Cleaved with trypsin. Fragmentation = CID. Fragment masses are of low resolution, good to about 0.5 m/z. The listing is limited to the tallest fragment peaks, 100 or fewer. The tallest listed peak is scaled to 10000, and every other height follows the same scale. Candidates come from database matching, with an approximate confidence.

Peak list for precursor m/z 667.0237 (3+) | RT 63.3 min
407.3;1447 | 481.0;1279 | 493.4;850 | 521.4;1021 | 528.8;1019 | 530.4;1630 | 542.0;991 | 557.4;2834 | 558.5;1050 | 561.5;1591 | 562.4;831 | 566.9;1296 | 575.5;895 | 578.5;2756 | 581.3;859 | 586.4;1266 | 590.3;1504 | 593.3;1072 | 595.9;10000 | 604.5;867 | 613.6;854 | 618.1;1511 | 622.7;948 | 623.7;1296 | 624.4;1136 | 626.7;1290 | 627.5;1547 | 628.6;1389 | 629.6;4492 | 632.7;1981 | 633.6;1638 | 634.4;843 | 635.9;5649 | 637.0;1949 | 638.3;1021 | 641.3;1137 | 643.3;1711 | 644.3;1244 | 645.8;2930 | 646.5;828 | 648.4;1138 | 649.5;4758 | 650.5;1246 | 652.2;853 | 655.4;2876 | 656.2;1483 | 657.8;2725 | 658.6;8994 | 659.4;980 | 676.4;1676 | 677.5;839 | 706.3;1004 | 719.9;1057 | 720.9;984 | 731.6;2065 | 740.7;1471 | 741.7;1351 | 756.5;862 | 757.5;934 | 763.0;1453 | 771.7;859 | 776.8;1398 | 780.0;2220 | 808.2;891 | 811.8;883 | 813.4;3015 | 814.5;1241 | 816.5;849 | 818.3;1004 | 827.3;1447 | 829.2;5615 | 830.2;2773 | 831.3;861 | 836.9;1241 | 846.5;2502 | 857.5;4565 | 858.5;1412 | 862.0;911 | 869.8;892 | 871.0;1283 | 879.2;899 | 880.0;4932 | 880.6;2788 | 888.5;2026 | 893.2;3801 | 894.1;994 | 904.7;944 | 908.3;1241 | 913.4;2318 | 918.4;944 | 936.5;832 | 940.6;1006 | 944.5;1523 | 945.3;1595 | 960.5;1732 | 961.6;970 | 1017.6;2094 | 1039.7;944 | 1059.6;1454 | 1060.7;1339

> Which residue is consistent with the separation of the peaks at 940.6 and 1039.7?
Gap 99.1: valine (V), residue mass 99.1.

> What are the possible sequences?
LTKDQQLIVFHDATVDR
Conf.: 0.99

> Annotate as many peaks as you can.
y6 = 676.4, y7 +H = 813.4, y8 +F = 960.5, y9 +V = 1059.6, y9++ = 530.4, y11++ +LI = 643.3, y13++ +QQ = 771.7, y14++ +D = 829.2, y15++ +K = 893.2, y15+++ = 595.9, y16+++ +T = 629.6, b8 = 940.6, b9 +V = 1039.7, b12++ +FHD = 719.9, y6 13C = 677.5, y7 13C = 814.5, y8 13C = 961.6

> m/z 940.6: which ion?
m/z 940.6 represents b8, namely the first 8 residues (LTKDQQLI), charge 1+.

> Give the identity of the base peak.
The ion y15+++ accounts for m/z 595.9: the last 15 residues (KDQQLIVFHDATVDR), charge 3+.

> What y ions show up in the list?
y6, y7, y8, y9, y11, y13, y14, y15 and y16.